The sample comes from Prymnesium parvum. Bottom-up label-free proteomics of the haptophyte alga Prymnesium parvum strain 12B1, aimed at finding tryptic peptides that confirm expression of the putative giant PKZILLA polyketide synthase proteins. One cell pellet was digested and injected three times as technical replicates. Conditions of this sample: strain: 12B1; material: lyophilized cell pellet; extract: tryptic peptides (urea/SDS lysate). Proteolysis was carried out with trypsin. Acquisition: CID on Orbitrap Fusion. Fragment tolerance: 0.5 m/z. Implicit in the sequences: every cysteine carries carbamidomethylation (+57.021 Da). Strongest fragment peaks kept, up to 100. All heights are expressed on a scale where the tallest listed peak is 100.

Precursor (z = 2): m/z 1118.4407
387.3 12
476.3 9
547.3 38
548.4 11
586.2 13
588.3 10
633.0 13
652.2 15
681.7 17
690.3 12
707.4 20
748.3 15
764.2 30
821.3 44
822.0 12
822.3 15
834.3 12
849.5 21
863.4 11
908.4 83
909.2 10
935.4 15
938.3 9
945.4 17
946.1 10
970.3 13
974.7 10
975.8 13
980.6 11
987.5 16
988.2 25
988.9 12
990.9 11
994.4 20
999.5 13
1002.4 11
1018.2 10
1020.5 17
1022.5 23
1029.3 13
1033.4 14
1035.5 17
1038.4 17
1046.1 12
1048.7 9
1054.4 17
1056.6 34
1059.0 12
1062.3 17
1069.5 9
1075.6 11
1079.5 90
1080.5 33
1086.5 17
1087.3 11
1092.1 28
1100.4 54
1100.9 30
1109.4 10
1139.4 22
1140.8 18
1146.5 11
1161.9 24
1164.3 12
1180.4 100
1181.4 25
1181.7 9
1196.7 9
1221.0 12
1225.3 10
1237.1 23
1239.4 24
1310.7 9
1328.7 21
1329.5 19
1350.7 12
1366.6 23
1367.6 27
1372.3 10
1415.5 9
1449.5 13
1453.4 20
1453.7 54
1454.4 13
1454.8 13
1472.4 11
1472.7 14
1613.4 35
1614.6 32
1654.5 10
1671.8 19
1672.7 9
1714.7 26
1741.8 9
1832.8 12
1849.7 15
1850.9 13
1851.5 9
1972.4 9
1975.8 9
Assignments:
| m/z | ion |
|---|---|
| 387.3 | y(3)+ +PDR |
| 547.3 | y(4)+ +C |
| 707.4 | y(5)+ +C |
| 764.2 | y(6)+ +G |
| 821.3 | y(7)+ +G |
| 908.4 | y(8)+ +S |
| 1022.5 | y(9)+ +N |
| 1079.5 | y(10)+ +G |
| 1180.4 | y(11)+ +T |
| 1366.6 | y(12)+ +W |
| 1453.7 | y(13)+ +S |
| 1613.4 | y(14)+ +C |
| 1714.7 | y(15)+ +T |
| 1975.8 | y(18)+ +SSS |
| 1056.6 | b(9)+ |
| 1328.7 | b(12)+ +TGN |
| 1415.5 | b(13)+ +S |
| 1472.7 | b(14)+ +G |
| 1849.7 | b(17)+ +GCC |
| 690.3 | y(5)-NH3+ |
| 1038.4 | b(9)-H2O+ |
| 1310.7 | b(12)-H2O+ |
| 1671.8 | b(16)-H2O+ |
| 1832.8 | b(17)-NH3+ |
| 1109.4 | precursor-H2O++ |
| 548.4 | y(4)+ 13C |
| 909.2 | y(8)+ 13C |
| 1080.5 | y(10)+ 13C |
| 1181.4 | y(11)+ 13C |
| 1329.5 | b(12)+ 13C |
| 1614.6 | y(14)+ 13C |
Call: FLSSSTCSWTGNSGGCCPDR - 99%
PTMs: only the fixed ones
Chemical formula: C89H134N28O34S3
Mass error: -5.0 ppm
Intensity explained: 47%
Bonds covered: 14 of 19
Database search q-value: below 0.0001
Source protein: SSD domain-containing protein (AB1Y20_002357, A0AB34J942)
Location: 230-249
Organism: Prymnesium parvum
Observed mass: 2234.867 Da